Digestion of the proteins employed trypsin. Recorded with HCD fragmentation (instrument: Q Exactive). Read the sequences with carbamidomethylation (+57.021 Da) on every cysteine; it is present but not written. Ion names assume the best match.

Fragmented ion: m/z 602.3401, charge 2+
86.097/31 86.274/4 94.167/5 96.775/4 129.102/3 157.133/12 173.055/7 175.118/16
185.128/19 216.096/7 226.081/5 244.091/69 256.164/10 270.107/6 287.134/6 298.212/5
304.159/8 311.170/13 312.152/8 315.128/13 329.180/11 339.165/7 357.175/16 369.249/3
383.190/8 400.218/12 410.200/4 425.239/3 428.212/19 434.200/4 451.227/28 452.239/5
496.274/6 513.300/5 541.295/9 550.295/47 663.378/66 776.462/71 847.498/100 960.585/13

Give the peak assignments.
175.118 y1 | 304.159 y2 | 451.227 y3 | 550.295 y4 | 663.378 y5 | 776.462 y6 | 847.498 y7 | 960.585 y8 | 173.055 b2 | 244.091 b3 | 357.175 b4 | 428.212 b5 | 541.295 b6 | 287.134 y2-NH3 | 434.200 y3-NH3 | 226.081 b3-H2O | 339.165 b4-H2O | 410.200 b5-H2O | 216.096 a3 | 329.180 a4 | 400.218 a5 | 513.300 a6 | 157.133 internal AL-CO | 185.128 internal AL | 256.164 internal ALA | 298.212 internal LAL | 369.249 internal ALAL | 86.097 L/I immonium

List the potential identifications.
GDALALLVFER, probability 99%

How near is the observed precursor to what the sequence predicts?
We calculate m/z 602.3402, so the error is -0.2 ppm.

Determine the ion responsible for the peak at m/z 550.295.
m/z: 550.295 | Ion: y4 | Description: the last 4 residues (VFER), charge 1+

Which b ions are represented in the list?
b2, b3, b4, b5 and b6.